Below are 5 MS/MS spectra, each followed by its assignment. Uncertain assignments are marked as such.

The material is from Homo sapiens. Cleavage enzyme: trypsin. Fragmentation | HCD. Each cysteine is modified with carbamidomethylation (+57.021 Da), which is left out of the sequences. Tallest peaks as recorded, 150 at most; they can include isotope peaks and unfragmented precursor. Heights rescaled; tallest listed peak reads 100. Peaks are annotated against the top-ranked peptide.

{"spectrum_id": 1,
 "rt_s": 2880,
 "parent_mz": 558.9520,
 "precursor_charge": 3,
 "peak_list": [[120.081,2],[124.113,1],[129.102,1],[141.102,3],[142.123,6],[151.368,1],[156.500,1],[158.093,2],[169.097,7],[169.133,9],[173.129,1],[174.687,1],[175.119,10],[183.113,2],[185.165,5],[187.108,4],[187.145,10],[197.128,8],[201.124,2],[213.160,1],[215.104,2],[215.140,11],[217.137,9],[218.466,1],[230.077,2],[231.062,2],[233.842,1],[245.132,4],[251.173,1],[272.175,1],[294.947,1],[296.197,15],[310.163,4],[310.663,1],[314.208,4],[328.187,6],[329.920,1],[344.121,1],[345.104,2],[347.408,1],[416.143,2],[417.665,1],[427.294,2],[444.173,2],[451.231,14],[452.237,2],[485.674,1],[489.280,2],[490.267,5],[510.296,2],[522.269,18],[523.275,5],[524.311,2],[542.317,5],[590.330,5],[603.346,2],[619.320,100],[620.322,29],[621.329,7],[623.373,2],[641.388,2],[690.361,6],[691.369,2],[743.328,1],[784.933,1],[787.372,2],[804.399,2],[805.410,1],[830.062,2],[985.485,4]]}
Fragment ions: 175.119 -> y1 | 451.231 -> y3 | 522.269 -> y4 | 619.320 -> y5 | 310.163 -> y5^2+ | 690.361 -> y6 | 804.399 -> y7 | 215.140 -> b2 | 314.208 -> b3 | 427.294 -> b4 | 542.317 -> b5 | 641.388 -> b6 | 985.485 -> b9 | 158.093 -> y1-NH3 | 787.372 -> y7-NH3 | 197.128 -> b2-H2O | 296.197 -> b3-H2O | 524.311 -> b5-H2O | 623.373 -> b6-H2O | 187.145 -> a2 | 141.102 -> int(AP-CO) | 169.097 -> int(AP) | 173.129 -> int(TV-CO) | 183.113 -> int(TV-H2O) | 185.165 -> int(VL-CO) | 187.108 -> int(DV-CO) | 201.124 -> int(TV) | 213.160 -> int(VL) | 215.104 -> int(DV) | 230.077 -> int(DN) | 231.062 -> int(N[Deamidated]D) | 328.187 -> int(VLD) | 345.104 -> int(N[Deamidated]DN) | 416.143 -> int(N[Deamidated]DNA) | 444.173 -> int(VN[Deamidated]DN) | 120.081 -> immonium F | 310.663 -> y5^2+ iso1 | 452.237 -> y3 iso1 | 523.275 -> y4 iso1 | 620.322 -> y5 iso1 | 621.329 -> y5 iso2 | 691.369 -> y6 iso1
Best hit: ITVLDVN[Deamidated]DNAPAFER (0.65); alternatively ITVLDVNDNAPAFER via the M+1 peak (0.20)

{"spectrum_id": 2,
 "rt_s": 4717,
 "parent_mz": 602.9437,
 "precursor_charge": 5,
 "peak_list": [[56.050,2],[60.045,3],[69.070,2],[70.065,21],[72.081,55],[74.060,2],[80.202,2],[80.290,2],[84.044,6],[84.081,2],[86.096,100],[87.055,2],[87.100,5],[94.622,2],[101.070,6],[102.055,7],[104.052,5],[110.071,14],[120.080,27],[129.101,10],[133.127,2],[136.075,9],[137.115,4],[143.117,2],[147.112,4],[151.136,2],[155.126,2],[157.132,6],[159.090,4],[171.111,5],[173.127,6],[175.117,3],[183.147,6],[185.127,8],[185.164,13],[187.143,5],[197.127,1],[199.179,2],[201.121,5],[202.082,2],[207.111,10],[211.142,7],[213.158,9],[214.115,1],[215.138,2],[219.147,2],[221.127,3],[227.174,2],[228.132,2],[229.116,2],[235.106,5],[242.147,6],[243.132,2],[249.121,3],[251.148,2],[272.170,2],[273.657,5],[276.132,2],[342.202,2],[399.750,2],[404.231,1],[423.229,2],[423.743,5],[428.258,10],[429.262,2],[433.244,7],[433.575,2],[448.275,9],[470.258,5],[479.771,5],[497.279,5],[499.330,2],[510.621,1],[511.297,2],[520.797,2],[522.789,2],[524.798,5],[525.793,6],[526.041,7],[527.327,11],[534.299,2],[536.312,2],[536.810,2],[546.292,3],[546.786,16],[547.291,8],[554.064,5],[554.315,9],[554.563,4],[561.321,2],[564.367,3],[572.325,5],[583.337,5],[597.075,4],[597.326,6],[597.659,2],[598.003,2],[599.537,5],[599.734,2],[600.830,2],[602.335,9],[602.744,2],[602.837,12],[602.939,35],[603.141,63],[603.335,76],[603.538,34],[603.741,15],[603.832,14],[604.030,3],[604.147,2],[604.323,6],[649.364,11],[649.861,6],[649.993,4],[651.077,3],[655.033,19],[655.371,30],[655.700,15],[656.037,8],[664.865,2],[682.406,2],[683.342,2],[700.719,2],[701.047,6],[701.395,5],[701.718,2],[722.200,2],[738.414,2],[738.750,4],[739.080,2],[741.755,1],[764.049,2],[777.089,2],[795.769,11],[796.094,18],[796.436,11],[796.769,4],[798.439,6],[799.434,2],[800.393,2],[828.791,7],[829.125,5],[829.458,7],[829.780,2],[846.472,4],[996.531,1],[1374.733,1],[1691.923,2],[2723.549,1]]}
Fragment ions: 175.117 -> y1 | 273.657 -> y5^2+ | 423.229 -> y8^2+ | 479.771 -> y9^2+ | 536.312 -> y10^2+ | 600.830 -> y11^2+ | 649.364 -> y12^2+ | 433.244 -> y12^3+ | 655.033 -> y18^3+ | 700.719 -> y19^3+ | 738.414 -> y20^3+ | 795.769 -> y22^3+ | 828.791 -> y23^3+ | 428.258 -> b4 | 527.327 -> b5 | 798.439 -> b8 | 524.798 -> b10^2+ | 510.621 -> b14^3+ | 534.299 -> b15^3+ | 741.755 -> b21^3+ | 499.330 -> a5 | 599.537 -> precursor-NH3^5+ | 602.939 -> precursor^5+ | 143.117 -> int(LG-CO) | 157.132 -> int(AL-CO) | 171.111 -> int(LG) | 173.127 -> int(TV-CO) | 183.147 -> int(PL-CO) | 185.127 -> int(AL) | 199.179 -> int(LL-CO) | 201.121 -> int(TV) | 211.142 -> int(PL) | 215.138 -> int(EL-CO) | 227.174 -> int(LL) | 229.116 -> int(DL) | 243.132 -> int(EL) | 251.148 -> int(LH) | 60.045 -> immonium S | 70.065 -> immonium P | 72.081 -> immonium V | 74.060 -> immonium T | 84.044 -> immonium E-H2O | 86.096 -> immonium L/I | 102.055 -> immonium E | 110.071 -> immonium H | 87.100 -> immonium L/I iso1 | 429.262 -> b4 iso1 | 433.575 -> y12^3+ iso1 | 536.810 -> y10^2+ iso1 | 599.734 -> precursor-NH3^5+ iso1 | 603.141 -> precursor^5+ iso1 | 649.861 -> y12^2+ iso1 | 655.371 -> y18^3+ iso1 | 655.700 -> y18^3+ iso2 | 656.037 -> y18^3+ iso3 | 829.125 -> y23^3+ iso1 | 829.458 -> y23^3+ iso2
Best hit: RATVVVGDLHPLRDALPELLGLEAGSRR (0.99)
Order taken from the database: R1-V4, G7-D8, P11-D14, L22-E23, A24-R27

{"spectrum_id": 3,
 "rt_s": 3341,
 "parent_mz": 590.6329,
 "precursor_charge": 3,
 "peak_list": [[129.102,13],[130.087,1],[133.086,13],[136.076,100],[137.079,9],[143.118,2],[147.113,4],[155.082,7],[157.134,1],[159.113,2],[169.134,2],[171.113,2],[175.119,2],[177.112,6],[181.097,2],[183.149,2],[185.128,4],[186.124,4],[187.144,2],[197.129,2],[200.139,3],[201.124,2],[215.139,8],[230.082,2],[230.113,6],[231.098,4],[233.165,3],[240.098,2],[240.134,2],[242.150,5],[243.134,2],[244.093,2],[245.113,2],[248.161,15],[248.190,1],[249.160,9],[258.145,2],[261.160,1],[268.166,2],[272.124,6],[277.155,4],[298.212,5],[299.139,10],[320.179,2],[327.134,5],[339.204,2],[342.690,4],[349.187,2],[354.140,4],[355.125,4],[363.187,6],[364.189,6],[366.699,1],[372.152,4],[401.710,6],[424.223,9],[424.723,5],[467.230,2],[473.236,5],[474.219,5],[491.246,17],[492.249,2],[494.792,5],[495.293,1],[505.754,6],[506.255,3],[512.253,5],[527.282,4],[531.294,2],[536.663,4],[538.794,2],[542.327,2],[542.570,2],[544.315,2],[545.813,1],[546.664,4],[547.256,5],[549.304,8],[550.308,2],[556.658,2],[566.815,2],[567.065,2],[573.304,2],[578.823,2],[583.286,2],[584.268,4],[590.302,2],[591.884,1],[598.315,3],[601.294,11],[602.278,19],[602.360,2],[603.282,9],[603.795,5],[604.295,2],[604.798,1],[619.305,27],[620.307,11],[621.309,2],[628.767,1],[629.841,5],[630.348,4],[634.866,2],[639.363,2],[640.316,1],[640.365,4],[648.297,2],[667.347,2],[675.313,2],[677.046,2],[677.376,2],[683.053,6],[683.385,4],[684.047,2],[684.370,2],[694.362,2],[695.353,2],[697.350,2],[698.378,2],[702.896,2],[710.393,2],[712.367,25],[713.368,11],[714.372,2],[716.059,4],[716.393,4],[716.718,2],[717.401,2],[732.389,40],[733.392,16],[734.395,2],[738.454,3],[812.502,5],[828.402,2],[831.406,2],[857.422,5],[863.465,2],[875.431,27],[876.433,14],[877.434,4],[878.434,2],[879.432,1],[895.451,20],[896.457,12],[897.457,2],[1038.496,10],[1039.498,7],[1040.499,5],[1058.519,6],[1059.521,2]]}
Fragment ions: 147.113 -> y1 | 248.161 -> y2 | 363.187 -> y3 | 491.246 -> y4 | 619.305 -> y5 | 732.389 -> y6 | 366.699 -> y6^2+ | 895.451 -> y7 | 1058.519 -> y8 | 349.187 -> b3 | 549.304 -> b5 | 712.367 -> b6 | 875.431 -> b7 | 1038.496 -> b8 | 640.316 -> b10^2+ | 129.102 -> y1-H2O | 130.087 -> y1-NH3 | 473.236 -> y4-H2O | 474.219 -> y4-NH3 | 601.294 -> y5-H2O | 602.278 -> y5-NH3 | 531.294 -> b5-H2O | 694.362 -> b6-H2O | 857.422 -> b7-H2O | 684.370 -> a6 | 186.124 -> int(GK) | 201.124 -> int(SL) | 242.150 -> int(IQ) | 244.093 -> int(QD) | 249.160 -> int(LY-CO) | 277.155 -> int(LY) | 299.139 -> int(YY-CO) | 327.134 -> int(YY) | 364.189 -> int(SLY) | 372.152 -> int(QQD) | 603.282 -> int(LYYY) | 136.076 -> immonium Y | 137.079 -> immonium Y iso1 | 492.249 -> y4 iso1 | 550.308 -> b5 iso1 | 620.307 -> y5 iso1 | 621.309 -> y5 iso2 | 713.368 -> b6 iso1 | 714.372 -> b6 iso2 | 733.392 -> y6 iso1 | 734.395 -> y6 iso2 | 876.433 -> b7 iso1 | 877.434 -> b7 iso2 | 878.434 -> b7 iso3 | 896.457 -> y7 iso1 | 897.457 -> y7 iso2 | 1039.498 -> b8 iso1 | 1040.499 -> b8 iso2 | 1059.521 -> y8 iso1
Best hit: YGKSLYYYIQQDTK (0.99)
Order taken from the database: Y1-K3, S4-L5

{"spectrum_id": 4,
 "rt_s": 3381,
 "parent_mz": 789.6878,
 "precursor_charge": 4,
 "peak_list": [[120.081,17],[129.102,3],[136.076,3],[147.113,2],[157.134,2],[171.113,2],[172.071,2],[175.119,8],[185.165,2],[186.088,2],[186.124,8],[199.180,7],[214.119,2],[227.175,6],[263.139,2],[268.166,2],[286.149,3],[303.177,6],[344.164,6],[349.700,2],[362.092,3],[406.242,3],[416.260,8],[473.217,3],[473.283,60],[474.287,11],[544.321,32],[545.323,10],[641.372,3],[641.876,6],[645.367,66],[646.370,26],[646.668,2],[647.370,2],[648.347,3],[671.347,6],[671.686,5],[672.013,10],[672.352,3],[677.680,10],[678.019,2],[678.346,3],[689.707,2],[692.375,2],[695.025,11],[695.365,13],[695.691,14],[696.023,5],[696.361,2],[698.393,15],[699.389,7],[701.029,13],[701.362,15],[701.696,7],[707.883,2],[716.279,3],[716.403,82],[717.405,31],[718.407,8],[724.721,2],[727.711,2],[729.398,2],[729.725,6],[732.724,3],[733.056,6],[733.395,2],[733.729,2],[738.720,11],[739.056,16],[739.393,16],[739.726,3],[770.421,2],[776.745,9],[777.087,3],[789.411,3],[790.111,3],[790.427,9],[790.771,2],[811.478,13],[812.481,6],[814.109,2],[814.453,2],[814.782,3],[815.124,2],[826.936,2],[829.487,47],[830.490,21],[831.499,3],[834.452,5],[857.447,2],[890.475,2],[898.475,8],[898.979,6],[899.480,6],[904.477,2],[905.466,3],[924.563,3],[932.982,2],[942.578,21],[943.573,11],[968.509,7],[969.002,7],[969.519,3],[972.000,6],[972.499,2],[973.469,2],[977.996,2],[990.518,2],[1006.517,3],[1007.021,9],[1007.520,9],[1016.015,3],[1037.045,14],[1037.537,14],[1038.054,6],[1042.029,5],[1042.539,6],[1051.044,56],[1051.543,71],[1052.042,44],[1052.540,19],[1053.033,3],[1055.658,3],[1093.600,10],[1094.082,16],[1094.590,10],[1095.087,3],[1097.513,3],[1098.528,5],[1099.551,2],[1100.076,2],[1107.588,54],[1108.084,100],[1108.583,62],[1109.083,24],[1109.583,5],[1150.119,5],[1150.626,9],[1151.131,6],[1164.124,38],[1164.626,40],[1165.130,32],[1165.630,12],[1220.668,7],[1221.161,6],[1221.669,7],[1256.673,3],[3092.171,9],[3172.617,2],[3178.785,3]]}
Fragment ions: 175.119 -> y1 | 303.177 -> y2 | 416.260 -> y3 | 473.283 -> y4 | 544.321 -> y5 | 645.367 -> y6 | 716.403 -> y7 | 829.487 -> y8 | 942.578 -> y9 | 1055.658 -> y10 | 172.071 -> b2 | 641.372 -> b11^2+ | 898.475 -> b15^2+ | 972.000 -> b16^2+ | 648.347 -> b16^3+ | 1051.044 -> b18^2+ | 701.029 -> b18^3+ | 1107.588 -> b19^2+ | 738.720 -> b19^3+ | 1164.124 -> b20^2+ | 1220.668 -> b21^2+ | 814.109 -> b21^3+ | 286.149 -> y2-NH3 | 698.393 -> y7-H2O | 349.700 -> y7-H2O^2+ | 811.478 -> y8-H2O | 406.242 -> y8-H2O^2+ | 924.563 -> y9-H2O | 1006.517 -> b17-H2O^2+ | 1007.021 -> b17-NH3^2+ | 1042.029 -> b18-H2O^2+ | 171.113 -> int(GL) | 199.180 -> int(II-CO) | 227.175 -> int(II) | 120.081 -> immonium F | 474.287 -> y4 iso1 | 545.323 -> y5 iso1 | 646.370 -> y6 iso1 | 647.370 -> y6 iso2 | 701.362 -> b18^3+ iso1 | 701.696 -> b18^3+ iso2 | 717.405 -> y7 iso1 | 718.407 -> y7 iso2 | 739.056 -> b19^3+ iso1 | 739.393 -> b19^3+ iso2 | 739.726 -> b19^3+ iso3 | 812.481 -> y8-H2O iso1 | 830.490 -> y8 iso1 | 831.499 -> y8 iso2 | 898.979 -> b15^2+ iso1 | 899.480 -> b15^2+ iso2 | 943.573 -> y9 iso1 | 972.499 -> b16^2+ iso1 | 1007.520 -> b17-NH3^2+ iso1 | 1042.539 -> b18-H2O^2+ iso1 | 1051.543 -> b18^2+ iso1 | 1052.042 -> b18^2+ iso2 | 1052.540 -> b18^2+ iso3 | 1108.084 -> b19^2+ iso1 | 1108.583 -> b19^2+ iso2 | 1109.083 -> b19^2+ iso3 | 1164.626 -> b20^2+ iso1 | 1165.130 -> b20^2+ iso2 | 1165.630 -> b20^2+ iso3 | 1221.161 -> b21^2+ iso1 | 1221.669 -> b21^2+ iso2
Best hit: GNLNTRLRKLDEQQEFSAIILATAGLQR (0.99)
Order taken from the database: G1-N2, L3-D11, E12-E15, S17-A18

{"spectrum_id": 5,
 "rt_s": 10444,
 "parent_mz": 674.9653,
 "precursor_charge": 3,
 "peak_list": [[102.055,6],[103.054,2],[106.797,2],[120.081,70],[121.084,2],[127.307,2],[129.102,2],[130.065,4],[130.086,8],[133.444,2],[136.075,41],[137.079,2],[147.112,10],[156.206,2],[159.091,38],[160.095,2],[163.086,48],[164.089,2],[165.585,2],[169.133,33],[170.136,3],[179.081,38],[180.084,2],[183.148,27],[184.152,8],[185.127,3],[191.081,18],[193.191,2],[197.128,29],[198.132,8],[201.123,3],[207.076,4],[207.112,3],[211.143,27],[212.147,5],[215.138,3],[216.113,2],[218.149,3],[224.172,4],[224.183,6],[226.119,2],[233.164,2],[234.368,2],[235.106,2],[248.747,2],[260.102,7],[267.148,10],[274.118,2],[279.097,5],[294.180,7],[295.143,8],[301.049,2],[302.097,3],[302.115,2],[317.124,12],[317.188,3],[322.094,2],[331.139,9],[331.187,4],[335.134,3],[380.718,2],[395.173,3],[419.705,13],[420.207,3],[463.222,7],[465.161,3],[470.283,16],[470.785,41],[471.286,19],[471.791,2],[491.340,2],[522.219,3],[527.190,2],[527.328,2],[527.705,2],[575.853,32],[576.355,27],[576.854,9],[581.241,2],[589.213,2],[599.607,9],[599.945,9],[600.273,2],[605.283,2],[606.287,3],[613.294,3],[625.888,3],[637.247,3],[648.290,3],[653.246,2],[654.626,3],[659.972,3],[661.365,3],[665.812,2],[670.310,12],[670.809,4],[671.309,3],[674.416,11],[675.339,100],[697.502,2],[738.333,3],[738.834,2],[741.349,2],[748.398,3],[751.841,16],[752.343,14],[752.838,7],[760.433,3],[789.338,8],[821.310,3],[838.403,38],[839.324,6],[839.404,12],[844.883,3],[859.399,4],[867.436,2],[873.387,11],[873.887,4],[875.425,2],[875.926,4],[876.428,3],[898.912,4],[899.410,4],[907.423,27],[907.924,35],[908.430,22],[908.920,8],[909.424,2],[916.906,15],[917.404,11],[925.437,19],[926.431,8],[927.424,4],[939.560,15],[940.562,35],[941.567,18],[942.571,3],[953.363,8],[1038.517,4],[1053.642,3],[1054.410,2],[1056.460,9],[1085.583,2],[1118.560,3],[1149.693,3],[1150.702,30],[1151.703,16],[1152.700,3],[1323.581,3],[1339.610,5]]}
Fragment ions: 147.112 -> y1 | 218.149 -> y2 | 613.294 -> y5 | 670.310 -> y6 | 741.349 -> y7 | 838.403 -> y8 | 419.705 -> y8^2+ | 925.437 -> y9 | 463.222 -> y9^2+ | 1038.517 -> y10 | 1339.610 -> y13 | 751.841 -> y14^2+ | 844.883 -> y15^2+ | 873.387 -> y16^2+ | 916.906 -> y17^2+ | 191.081 -> b1 | 335.134 -> b3 | 129.102 -> y1-H2O | 130.086 -> y1-NH3 | 201.123 -> y2-NH3 | 165.585 -> y3-NH3^2+ | 907.423 -> y9-H2O | 260.102 -> b2-H2O | 317.124 -> b3-H2O | 163.086 -> a1 | 226.119 -> int(PAG) | 279.097 -> int(YD) | 302.097 -> int(DAD) | 331.139 -> int(SGW) | 465.161 -> int(YDAD) | 102.055 -> immonium E | 120.081 -> immonium F | 136.075 -> immonium Y | 159.091 -> immonium W | 121.084 -> immonium F iso1 | 137.079 -> immonium Y iso1 | 160.095 -> immonium W iso1 | 164.089 -> a1 iso1 | 420.207 -> y8^2+ iso1 | 671.309 -> y6 iso1 | 752.343 -> y14^2+ iso1 | 839.404 -> y8 iso1 | 873.887 -> y16^2+ iso1 | 908.430 -> y9-H2O iso1 | 917.404 -> y17^2+ iso1
Best hit: [Carbamyl]-FSGWYDADLSPAGHEEAK (0.99)
Order taken from the database: D6-D8, H14-E16